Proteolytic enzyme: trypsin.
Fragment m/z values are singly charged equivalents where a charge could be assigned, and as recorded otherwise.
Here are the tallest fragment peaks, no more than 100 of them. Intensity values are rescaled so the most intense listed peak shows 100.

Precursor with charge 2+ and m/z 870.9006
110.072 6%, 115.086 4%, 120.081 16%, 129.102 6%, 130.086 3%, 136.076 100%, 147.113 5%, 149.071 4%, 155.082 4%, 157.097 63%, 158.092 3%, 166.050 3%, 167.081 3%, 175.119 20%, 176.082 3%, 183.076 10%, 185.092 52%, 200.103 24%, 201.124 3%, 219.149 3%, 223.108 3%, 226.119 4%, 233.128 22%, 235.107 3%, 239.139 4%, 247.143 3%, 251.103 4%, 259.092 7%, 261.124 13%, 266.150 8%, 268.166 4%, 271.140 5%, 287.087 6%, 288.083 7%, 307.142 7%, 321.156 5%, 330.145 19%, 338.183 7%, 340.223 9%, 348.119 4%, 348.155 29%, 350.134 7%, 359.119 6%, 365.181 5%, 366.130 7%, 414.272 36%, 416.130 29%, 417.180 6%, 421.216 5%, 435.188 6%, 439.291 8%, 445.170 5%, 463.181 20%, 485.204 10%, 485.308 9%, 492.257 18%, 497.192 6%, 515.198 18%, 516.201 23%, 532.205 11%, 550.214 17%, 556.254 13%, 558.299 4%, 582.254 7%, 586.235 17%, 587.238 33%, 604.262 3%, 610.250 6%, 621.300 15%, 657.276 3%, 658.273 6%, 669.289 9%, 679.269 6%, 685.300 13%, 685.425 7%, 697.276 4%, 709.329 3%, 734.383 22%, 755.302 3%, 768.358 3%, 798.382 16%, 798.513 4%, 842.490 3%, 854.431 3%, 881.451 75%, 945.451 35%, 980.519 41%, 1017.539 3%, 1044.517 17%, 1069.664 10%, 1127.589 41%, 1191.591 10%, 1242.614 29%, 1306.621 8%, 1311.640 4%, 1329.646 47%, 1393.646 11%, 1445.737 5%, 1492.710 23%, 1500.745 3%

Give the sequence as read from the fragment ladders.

With m/z 870.9006 and charge 2+, the precursor has a neutral mass of 1739.787 Da.

y series, read from the C-terminus, starting from water plus a proton (19.018):
y1 175.119: +156.101 = R
y2 338.183: +163.064 = Y
y4 556.254: +218.071 = a gap that could be A + M(+15.99), or M + S
y5 685.300: +129.046 = E
y6 798.382: +113.082 = L/I
y7 945.451: +147.069 = F
y8 1044.517: +99.066 = V
y9 1191.591: +147.074 = F
y10 1306.621: +115.030 = D
y11 1393.646: +87.025 = S
Whole peptide (MH+) minus the last y ion: 347.15 = an unassigned stretch

b series, reading in from the N-terminus, initial value a proton (1.007):
b2 185.092: +184.085 = a gap that could be P + S
b3 348.155: +163.063 = Y
b4 435.188: +87.033 = S
b5 550.214: +115.026 = D

So far the sequence reads [184.085]YSDFVFLE[218.071]YR, with masses in place of the unread parts. Each L may be isoleucine.

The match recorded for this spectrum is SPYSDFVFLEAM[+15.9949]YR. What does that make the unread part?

SP accounts for the 184.085 gap (calc. 184.085).
AM[+15.9949] accounts for the 218.071 gap (calc. 218.073).
Total: 1739.787 Da calculated, 1739.787 Da from the precursor.

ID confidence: almost certain
Peak assignments: y_1 +R at 175.119; y_2 +Y at 338.183; y_4 +AM[+15.9949] at 556.254; y_5 +E at 685.300; y_6 +L at 798.382; y_7 +F at 945.451; y_8 +V at 1044.517; y_9 +F at 1191.591; y_10 +D at 1306.621; y_11 +S at 1393.646; b_2 +SP at 185.092; b_3 +Y at 348.155; b_4 +S at 435.188; b_5 +D at 550.214; y_1-NH3 at 158.092; y_2-NH3 at 321.156; y_4-CH4SO at 492.257; y_5-CH4SO at 621.300; y_6-CH4SO at 734.383; y_7-CH4SO at 881.451; y_8-CH4SO at 980.519; y_9-CH4SO at 1127.589; y_10-CH4SO at 1242.614; y_11-CH4SO at 1329.646; y_12-CH4SO at 1492.710; b_2-H2O at 167.081; b_3-H2O at 330.145; b_4-H2O at 417.180; b_5-H2O at 532.205; b_6-H2O at 679.269; a_2 at 157.097; internal YSD-H2O at 348.119; internal SDF at 350.134; internal YSD at 366.130; internal PYSD at 463.181; internal PYSDF at 610.250; imm. F at 120.081; imm. Y at 136.076